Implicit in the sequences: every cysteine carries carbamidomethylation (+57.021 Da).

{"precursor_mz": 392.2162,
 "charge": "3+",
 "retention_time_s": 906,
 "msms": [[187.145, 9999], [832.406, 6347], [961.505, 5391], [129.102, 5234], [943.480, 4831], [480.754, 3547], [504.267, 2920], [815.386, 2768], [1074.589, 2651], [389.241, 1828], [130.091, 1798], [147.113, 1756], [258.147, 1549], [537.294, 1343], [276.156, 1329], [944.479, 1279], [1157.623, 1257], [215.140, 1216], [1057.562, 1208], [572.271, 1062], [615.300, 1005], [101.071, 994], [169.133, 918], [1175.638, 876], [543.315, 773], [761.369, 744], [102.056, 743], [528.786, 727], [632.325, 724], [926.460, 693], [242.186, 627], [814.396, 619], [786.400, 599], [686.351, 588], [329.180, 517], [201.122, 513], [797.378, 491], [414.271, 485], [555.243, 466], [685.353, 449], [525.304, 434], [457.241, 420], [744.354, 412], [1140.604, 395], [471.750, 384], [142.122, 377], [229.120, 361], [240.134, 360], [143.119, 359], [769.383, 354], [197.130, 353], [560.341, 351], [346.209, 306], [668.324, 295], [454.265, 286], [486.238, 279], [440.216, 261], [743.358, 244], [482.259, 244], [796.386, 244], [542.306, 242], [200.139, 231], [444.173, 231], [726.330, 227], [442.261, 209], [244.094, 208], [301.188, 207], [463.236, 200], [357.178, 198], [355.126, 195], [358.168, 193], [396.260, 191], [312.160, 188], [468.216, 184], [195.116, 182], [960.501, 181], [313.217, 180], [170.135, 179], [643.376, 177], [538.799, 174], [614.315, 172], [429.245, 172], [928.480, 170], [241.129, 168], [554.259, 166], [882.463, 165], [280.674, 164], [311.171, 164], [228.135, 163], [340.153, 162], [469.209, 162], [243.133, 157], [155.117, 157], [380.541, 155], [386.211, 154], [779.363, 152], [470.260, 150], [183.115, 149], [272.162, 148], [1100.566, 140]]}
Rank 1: TIKAEQDLEK
Chance of being right: 99%
Other candidates: -
Elemental formula: C50H87N13O19
Theoretical neutral mass: 1173.6241 Da
Mass error: +2.3 ppm
Bonds covered: 9 of 9
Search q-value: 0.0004
Stretches of unproven order: none
Peak annotations:
- 101.071: imm(Q)
- 102.056: imm(E)
- 129.102: y1-18
- 147.113: y1
- 187.145: a2
- 197.130: b2-18
- 200.139: internal KA
- 201.122: internal DL-28
- 215.140: b2
- 229.120: internal DL
- 242.186: internal IK
- 243.133: internal LE
- 244.094: internal QD
- 258.147: y2-18
- 272.162: b5(2+)
- 276.156: y2
- 311.171: internal KAE-18
- 329.180: internal KAE
- 357.178: internal QDL
- 386.211: prec-18(3+)
- 389.241: y3
- 396.260: b4-18
- 414.271: b4
- 444.173: internal AEQD
- 457.241: internal KAEQ
- 471.750: y8-18(2+)
- 480.754: y8(2+)
- 504.267: y4
- 525.304: b5-18
- 528.786: y9-17(2+)
- 537.294: y9(2+)
- 543.315: b5
- 614.315: y5-18
- 615.300: y5-17
- 632.325: y5
- 743.358: y6-18
- 761.369: y6
- 786.400: b7
- 814.396: y7-18
- 815.386: y7-17
- 832.406: y7
- 882.463: b8-17
- 943.480: y8-17
- 944.479: y8-17+i
- 960.501: y8

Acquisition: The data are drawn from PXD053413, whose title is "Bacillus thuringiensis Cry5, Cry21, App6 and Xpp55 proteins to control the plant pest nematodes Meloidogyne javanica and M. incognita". The specimen is from Bacillus thuringiensis. Protease for the digest: trypsin. Spectrometer: TripleTOF 6600.